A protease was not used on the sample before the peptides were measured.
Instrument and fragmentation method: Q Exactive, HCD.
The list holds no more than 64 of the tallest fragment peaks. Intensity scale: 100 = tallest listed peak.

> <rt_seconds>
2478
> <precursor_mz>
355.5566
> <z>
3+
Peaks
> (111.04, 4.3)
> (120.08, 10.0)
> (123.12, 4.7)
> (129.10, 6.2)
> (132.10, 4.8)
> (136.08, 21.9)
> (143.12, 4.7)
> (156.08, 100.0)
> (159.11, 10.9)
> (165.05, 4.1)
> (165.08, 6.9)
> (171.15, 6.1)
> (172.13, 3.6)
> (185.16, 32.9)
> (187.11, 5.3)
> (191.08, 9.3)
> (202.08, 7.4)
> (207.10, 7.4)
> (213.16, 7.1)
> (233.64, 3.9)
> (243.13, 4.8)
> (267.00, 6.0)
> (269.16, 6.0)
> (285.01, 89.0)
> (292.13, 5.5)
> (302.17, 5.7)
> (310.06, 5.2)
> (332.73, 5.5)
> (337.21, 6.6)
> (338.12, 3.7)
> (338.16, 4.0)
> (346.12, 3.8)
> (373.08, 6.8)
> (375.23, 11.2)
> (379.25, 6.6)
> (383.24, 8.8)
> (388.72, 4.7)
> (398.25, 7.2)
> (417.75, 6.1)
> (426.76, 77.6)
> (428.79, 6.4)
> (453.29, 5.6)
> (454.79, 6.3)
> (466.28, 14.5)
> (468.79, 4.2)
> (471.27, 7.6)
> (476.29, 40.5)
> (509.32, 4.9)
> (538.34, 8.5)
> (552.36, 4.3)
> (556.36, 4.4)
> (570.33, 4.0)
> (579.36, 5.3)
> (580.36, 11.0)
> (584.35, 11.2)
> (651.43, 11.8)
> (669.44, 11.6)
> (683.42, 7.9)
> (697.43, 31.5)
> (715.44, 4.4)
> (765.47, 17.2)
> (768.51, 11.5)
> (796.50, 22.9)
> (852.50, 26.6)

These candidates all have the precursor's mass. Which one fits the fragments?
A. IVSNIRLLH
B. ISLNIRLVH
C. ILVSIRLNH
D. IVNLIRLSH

Option: A; peptide: IVSNIRLLH. b and y ions that find a matching peak: 12 for A, 3 for B, 2 for C and 5 for D.

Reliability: 0.99
Peak annotations: 156.08 (y1) | 159.11 (VS-CO internal) | 185.16 (a2) | 187.11 (VS internal) | 202.08 (SN internal) | 213.16 (b2) | 269.16 (y2) | 383.24 (y6++) | 417.75 (y7-H2O++) | 426.76 (y7++) | 471.27 (SNIR internal) | 476.29 (y8++) | 538.34 (y4) | 651.43 (y5) | 683.42 (b6) | 765.47 (y6) | 768.51 (a7) | 796.50 (b7) | 852.50 (y7)